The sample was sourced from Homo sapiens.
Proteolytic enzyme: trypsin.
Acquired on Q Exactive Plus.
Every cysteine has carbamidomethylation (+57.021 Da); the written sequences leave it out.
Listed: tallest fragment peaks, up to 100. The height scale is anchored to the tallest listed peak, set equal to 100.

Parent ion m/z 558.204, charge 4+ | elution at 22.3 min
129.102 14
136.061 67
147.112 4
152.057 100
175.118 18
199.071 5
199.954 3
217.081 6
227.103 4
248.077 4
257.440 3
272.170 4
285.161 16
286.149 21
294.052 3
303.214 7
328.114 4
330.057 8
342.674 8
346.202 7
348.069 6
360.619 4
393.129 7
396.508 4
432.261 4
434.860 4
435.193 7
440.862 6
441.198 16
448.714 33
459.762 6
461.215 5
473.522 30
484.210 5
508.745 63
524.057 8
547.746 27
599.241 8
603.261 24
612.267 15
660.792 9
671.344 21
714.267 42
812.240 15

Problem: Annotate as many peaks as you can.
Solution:
m/z 714.267: b6-H3PO4
m/z 448.714: y7^2
m/z 473.522: y11^3
m/z 547.746: y9-H3PO4^2
m/z 286.149: b2
m/z 175.118: y1
m/z 285.161: y4^2
m/z 812.240: b6
m/z 612.267: y10-H3PO4^2
m/z 660.792: y11-H3PO4^2
m/z 342.674: y5^2
m/z 599.241: b5-H3PO4
m/z 303.214: y2
m/z 484.210: b4-H3PO4
m/z 328.114: internal DDP
m/z 432.261: y3

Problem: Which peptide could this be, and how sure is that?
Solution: RES(+79.97)EDDPES(+79.97)EPDDHEKR
Est. probability: 99%

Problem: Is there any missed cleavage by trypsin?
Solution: The peptide has 2, after R1 and K16.

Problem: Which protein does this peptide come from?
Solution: Intron Large complex component GCFC2 (GCFC2, P16383), residues 172 to 188.

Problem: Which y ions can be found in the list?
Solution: y1, y2, y3, y4, y5, y7 and y11.

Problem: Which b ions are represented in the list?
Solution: b2 and b6.